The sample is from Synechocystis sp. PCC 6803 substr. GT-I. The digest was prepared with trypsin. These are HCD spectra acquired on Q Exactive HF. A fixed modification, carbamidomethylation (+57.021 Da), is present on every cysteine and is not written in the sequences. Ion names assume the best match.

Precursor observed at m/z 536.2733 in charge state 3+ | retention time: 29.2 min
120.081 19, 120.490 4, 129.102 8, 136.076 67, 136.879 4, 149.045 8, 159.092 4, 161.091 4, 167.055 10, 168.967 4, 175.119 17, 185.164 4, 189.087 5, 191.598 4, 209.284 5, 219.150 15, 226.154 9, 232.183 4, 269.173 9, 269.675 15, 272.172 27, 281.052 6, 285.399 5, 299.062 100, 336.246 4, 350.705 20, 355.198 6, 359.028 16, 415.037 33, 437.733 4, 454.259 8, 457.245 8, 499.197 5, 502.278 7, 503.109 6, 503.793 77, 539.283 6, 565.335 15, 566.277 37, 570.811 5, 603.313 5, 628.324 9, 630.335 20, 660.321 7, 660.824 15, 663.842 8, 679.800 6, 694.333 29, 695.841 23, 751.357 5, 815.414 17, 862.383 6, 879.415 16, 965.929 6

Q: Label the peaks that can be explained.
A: y1 = 175.119, y2 = 272.172, y4 = 566.277, y5 = 694.333, y7 = 879.415, b2 = 226.154, b3 = 355.198, b5 = 565.335, b8++ = 457.245, y4-CH4SO = 502.278, y5-CH4SO = 630.335, y7-CH4SO = 815.414, y7-NH3 = 862.383, imm F = 120.081, imm Y = 136.076

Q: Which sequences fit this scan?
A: PKEPIYGQQFM(+15.99)PR 0.99

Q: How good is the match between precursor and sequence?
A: Calculated m/z: 536.2731; error: +0.4 ppm.